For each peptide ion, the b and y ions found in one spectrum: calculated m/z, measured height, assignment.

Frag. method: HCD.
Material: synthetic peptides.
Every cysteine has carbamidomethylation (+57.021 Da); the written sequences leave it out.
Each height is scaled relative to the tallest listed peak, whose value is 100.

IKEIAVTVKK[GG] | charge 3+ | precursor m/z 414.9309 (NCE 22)
242.19 | 29% b2
244.66 | 2% y3++
261.16 | 9% y1
278.18 | 7% b5++
295.19 | 15% y4++
327.71 | 18% b6++
344.72 | 9% y5++
371.23 | 14% b3
378.24 | 10% b7++
389.25 | 24% y2
436.78 | 3% y7++
484.31 | 10% b4
488.32 | 31% y3
501.30 | 10% y8++
555.35 | 91% b5
589.37 | 100% y4
654.42 | 32% b6
688.44 | 26% y5
755.47 | 5% b7
759.47 | 27% y6
854.53 | 4% b8
982.63 | 2% b9

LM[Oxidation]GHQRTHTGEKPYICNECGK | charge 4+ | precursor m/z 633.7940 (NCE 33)
147.11 | 22% y1
204.13 | 21% y2
261.13 | 32% b2
364.16 | 30% y3
489.24 | 15% b8++
570.74 | 43% y9++
583.27 | 20% b5
607.25 | 36% y5
632.80 | 15% b11++
634.79 | 13% y10++
693.32 | 32% y17+++
696.84 | 29% b12++
758.02 | 89% y19+++
767.28 | 100% y6
778.35 | 37% y13++
807.03 | 22% y20+++
880.37 | 45% y7
977.47 | 13% b8
1043.43 | 20% y8
1140.48 | 63% y9
1555.69 | 12% y13

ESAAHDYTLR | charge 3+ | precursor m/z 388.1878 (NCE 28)
175.12 | 16% y1
195.13 | 2% y3++
288.12 | 2% b3
288.20 | 29% y2
389.25 | 37% y3
402.70 | 100% y6++
438.22 | 77% y7++
473.74 | 68% y8++
517.26 | 31% y9++
552.31 | 22% y4
667.34 | 51% y5
804.40 | 7% y6
875.44 | 2% y7

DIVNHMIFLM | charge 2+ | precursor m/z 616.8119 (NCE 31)
150.06 | 61% y1
229.12 | 8% b2
263.14 | 45% y2
485.74 | 5% b8++
579.29 | 18% b5
710.33 | 51% b6
823.41 | 80% b7
970.48 | 100% b8
1004.51 | 8% y8
1083.57 | 16% b9

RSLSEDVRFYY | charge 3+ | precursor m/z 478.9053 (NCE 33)
182.08 | 73% y1
244.14 | 7% b2
345.14 | 5% y2
357.22 | 19% b3
444.26 | 18% b4
472.25 | 100% b8++
545.79 | 46% b9++
573.30 | 20% b5
627.32 | 44% b10++
648.31 | 21% y4
688.33 | 81% b6
747.38 | 19% y5
787.39 | 4% b7
862.41 | 29% y6